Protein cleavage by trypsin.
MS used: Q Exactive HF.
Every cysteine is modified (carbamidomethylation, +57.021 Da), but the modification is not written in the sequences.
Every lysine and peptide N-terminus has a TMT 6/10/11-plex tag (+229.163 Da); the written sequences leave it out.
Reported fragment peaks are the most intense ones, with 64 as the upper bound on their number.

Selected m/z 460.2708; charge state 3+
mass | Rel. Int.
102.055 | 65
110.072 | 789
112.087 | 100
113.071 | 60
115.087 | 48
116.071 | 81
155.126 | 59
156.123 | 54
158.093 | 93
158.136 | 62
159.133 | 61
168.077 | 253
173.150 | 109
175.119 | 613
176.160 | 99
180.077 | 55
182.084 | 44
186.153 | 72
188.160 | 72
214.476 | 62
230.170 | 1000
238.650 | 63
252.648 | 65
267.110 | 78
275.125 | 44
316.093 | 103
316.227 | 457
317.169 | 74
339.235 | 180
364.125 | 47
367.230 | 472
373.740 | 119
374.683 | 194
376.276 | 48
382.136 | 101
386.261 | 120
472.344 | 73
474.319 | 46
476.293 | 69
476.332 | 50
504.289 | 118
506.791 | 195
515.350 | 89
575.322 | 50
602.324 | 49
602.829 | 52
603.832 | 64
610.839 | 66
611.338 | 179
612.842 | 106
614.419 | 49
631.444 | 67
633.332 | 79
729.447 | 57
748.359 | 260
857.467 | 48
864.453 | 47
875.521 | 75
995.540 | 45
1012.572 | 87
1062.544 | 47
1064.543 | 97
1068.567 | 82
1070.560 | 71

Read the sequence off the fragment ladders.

The precursor appears at m/z 460.2708 with charge 3+; its neutral mass is 1377.791 Da.

From a start of water plus a proton (19.018), the y ions read from the C-terminal end:
y1 175.119: +156.101 = R
y3 631.444: +456.325 = a gap that could be K(+229.16) + V
y5 875.521: +244.077 = a gap that could be D + E, or M(+15.99) + P
y6 1012.572: +137.051 = H
Remaining mass between the last y ion and MH+: 366.23 = H with the terminal +229.16

The b series is read from the N-terminus and starts from a proton (1.007):
b1 367.230: +366.223 = H with the terminal +229.16
b2 504.289: +137.059 = H
b3 633.332: +129.043 = E
b4 748.359: +115.027 = D
Spacing between the final b ion and MH+ minus water: 612.43 = a gap, not read here

Reading, N- to C-terminus: HHED(456.325 Da)R (unresolved stretches are given as masses).

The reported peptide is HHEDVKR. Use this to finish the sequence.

VK(tmt) weighs 456.326, for the gap of 456.325.
The peptide's calculated mass is 1377.788 Da.

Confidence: 0.99
Fragment annotation: 102.055 is imm(E), 110.072 is imm(H), 112.087 is imm(R-NH3), 158.093 is y1-NH3+, 175.119 is y1+, 230.170 is whole tag, 252.648 is b2++, 267.110 is internal HE, 316.227 is y3++, 317.169 is b3++, 339.235 is a1+, 364.125 is internal HED-H2O, 367.230 is b1+, 373.740 is y4++, 374.683 is b4++, 382.136 is internal HED, 476.293 is a2+, 504.289 is b2+, 506.791 is y6++, 515.350 is y2-NH3+, 614.419 is y3-NH3+, 631.444 is y3+, 633.332 is b3+, 729.447 is y4-NH3+, 748.359 is b4+, 875.521 is y5+, 995.540 is y6-NH3+, 1012.572 is y6+